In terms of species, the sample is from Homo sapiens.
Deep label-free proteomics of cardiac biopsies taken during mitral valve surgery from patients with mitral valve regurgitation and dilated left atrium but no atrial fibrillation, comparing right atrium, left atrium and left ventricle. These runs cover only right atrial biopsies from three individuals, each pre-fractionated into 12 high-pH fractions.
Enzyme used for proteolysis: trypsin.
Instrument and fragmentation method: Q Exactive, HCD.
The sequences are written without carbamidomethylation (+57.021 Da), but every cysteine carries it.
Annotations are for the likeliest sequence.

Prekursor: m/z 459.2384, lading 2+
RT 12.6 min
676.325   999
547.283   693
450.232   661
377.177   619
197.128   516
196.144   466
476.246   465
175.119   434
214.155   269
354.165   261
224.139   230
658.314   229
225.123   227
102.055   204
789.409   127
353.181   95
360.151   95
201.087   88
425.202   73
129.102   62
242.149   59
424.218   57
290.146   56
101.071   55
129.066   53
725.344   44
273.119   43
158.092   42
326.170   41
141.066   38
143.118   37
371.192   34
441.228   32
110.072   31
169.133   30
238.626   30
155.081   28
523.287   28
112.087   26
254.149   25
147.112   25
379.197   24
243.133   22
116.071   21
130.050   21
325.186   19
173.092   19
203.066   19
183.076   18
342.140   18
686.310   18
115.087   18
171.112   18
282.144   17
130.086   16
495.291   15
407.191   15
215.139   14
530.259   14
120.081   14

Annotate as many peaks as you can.
mz,ion
175.119,y1 +R
290.146,y2 +D
377.177,y3 +S
476.246,y4 +V
238.626,y4++
547.283,y5 +A
676.325,y6 +E
789.409,y7 +L
242.149,b2 +QL
371.192,b3 +E
158.092,y1-NH3
273.119,y2-NH3
360.151,y3-NH3
530.259,y5-NH3
658.314,y6-H2O
224.139,b2-H2O
225.123,b2-NH3
353.181,b3-H2O
354.165,b3-NH3
424.218,b4-H2O
425.202,b4-NH3
523.287,b5-H2O
725.344,b7-H2O
101.071,a1
214.155,a2
450.232,parent-H2O++
143.118,AV-CO internal
171.112,AV internal
173.092,EA-CO internal
183.076,EA-H2O internal
201.087,EA internal
203.066,SD internal
215.139,LE-CO internal
243.133,LE internal
102.055,imm. E
112.087,imm. R-NH3

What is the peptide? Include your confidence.
1) QLEAVSDR	0.99

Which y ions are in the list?
y1, y2, y3, y4, y5, y6 and y7.

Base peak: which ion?
Identity of m/z 676.325: y6 - the last 6 residues (EAVSDR), charge 1+.

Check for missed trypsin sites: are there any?
There are none.

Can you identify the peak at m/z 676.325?
Ion: y6. m/z: 676.325. Corresponds to the last 6 residues (EAVSDR), charge 1+.